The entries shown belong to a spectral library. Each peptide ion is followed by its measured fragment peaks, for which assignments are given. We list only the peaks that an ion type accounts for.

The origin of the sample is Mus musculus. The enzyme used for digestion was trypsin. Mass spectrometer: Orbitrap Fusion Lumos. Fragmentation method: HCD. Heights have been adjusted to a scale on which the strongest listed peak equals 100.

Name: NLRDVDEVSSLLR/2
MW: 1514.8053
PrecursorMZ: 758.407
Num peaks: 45
158.093 17 y1-NH3+
175.119 79 y1+
183.113 10 internal-SL-H2O
200.139 47 a2+
201.123 8 internal-SL
228.134 15 b2+
245.077 13 internal-DE
271.177 21 y2-NH3+
344.145 7 internal-VDE
384.236 13 b3+
401.287 7 y3+
421.704 7 b7++
482.236 13 b4-NH3+
488.319 9 y4+
499.263 19 b4+
575.352 22 y5+
598.331 7 b5+
636.334 13 y11-NH3++
644.846 12 y11++
674.420 36 y6+
696.332 13 b6-NH3+
713.358 93 b6+
749.404 33 precursor-H2O++
749.896 85 precursor-NH3++
785.452 15 y7-H2O+
803.462 100 y7+
814.405 8 a7+
825.374 11 b7-NH3+
842.400 70 b7+
913.473 9 a8+
918.489 64 y8+
941.468 18 b8+
1010.489 13 b9-H2O+
1017.557 50 y9+
1028.500 10 b9+
1087.538 20 a10+
1097.525 36 b10-H2O+
1114.570 14 y10-H2O+
1115.535 45 b10+
1132.584 88 y10+
1200.621 47 a11+
1228.621 34 b11+
1271.658 31 y11-NH3+
1313.705 40 a12+
1341.697 18 b12+
Conf.: very high, 99%

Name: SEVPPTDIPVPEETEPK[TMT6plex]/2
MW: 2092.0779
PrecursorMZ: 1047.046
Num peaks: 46
169.133 3 internal-VP-CO
189.087 3 a2+
195.113 2 internal-PP
197.128 3 internal-VP
199.107 3 internal-PT
217.082 15 b2+
227.102 2 internal-PE
230.170 13 whole tag
278.150 3 internal-PPT-H2O
296.124 4 internal-PTD-H2O
296.161 7 internal-PPT
298.139 2 b3-H2O+
314.135 20 internal-PTD
316.150 4 b3+
356.145 5 internal-PEE
376.276 7 y1+
411.188 96 internal-PPTD
427.219 4 internal-PTDI
457.193 3 internal-PEET
473.329 95 y2+
524.272 35 internal-PPTDI
584.361 4 y3-H2O+
586.236 5 internal-PEETE
602.372 10 y3+
611.305 2 b6+
621.324 4 internal-PPTDIP
683.288 2 internal-PEETEP
703.419 17 y4+
811.420 6 a8+
814.456 3 y5-H2O+
832.462 12 y5+
839.414 8 b8+
880.469 2 y14-H2O++
889.475 23 y14++
943.493 2 y6-H2O+
961.501 3 y6+
1040.545 8 y7-H2O+
1058.557 100 y7+
1157.625 9 y8+
1236.668 6 y9-H2O+
1254.678 85 y9+
1367.763 9 y10+
1482.793 3 y11+
1583.835 2 y12+
1680.888 7 y13+
1777.945 2 y14+
Conf.: very high, 99%

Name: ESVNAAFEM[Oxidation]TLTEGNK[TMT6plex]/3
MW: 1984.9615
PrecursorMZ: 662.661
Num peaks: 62
120.081 10 Imm-F
158.092 2 internal-NA-CO
159.113 4 internal-SV-CO
186.087 8 internal-NA
187.108 2 internal-SV
187.144 7 internal-TL-CO
189.087 5 a2+
191.118 5 internal-AF-CO
197.129 2 internal-TL-H2O
199.071 13 b2-H2O+
203.103 8 internal-TE-CO
213.087 5 internal-TE-H2O
214.119 8 internal-VN
215.139 3 internal-TL
217.082 7 b2+
219.113 6 internal-AF
230.170 44 whole tag
231.080 8 internal-M[Oxidation]T-H2O
231.097 7 internal-TE
249.090 6 internal-M[Oxidation]T
249.124 3 internal-FE-CO
257.124 8 internal-NAA
259.075 7 internal-EM[Oxidation]-H2O
277.085 7 internal-EM[Oxidation]
277.118 8 internal-FE
285.156 5 internal-VNA
298.140 7 b3-H2O+
301.151 3 internal-SVN
348.156 4 internal-AFE
360.122 9 internal-EM[Oxidation]T-H2O
376.276 28 y1+
378.133 3 internal-EM[Oxidation]T
406.143 4 internal-FEM[Oxidation]-H2O
412.183 9 b4-H2O+
413.167 3 b4-NH3+
424.154 11 internal-FEM[Oxidation]
473.292 4 y2-NH3+
483.220 27 b5-H2O+
490.319 23 y2+
495.191 4 internal-AFEM[Oxidation]
501.231 5 b5+
525.202 2 internal-FEM[Oxidation]T
530.314 4 y3-NH3+
547.340 100 y3+
554.257 13 b6-H2O+
555.241 3 b6-NH3+
572.269 3 b6+
658.372 11 y4-H2O+
659.356 2 y4-NH3+
676.382 48 y4+
701.324 4 b7-H2O+
719.336 3 b7+
759.420 5 y5-H2O+
760.404 6 y5-NH3+
777.430 93 y5+
830.367 2 b8-H2O+
831.353 2 b8-NH3+
848.378 3 b8+
872.503 5 y6-H2O+
890.513 12 y6+
973.550 6 y7-H2O+
991.561 7 y7+
Conf.: very high, 99%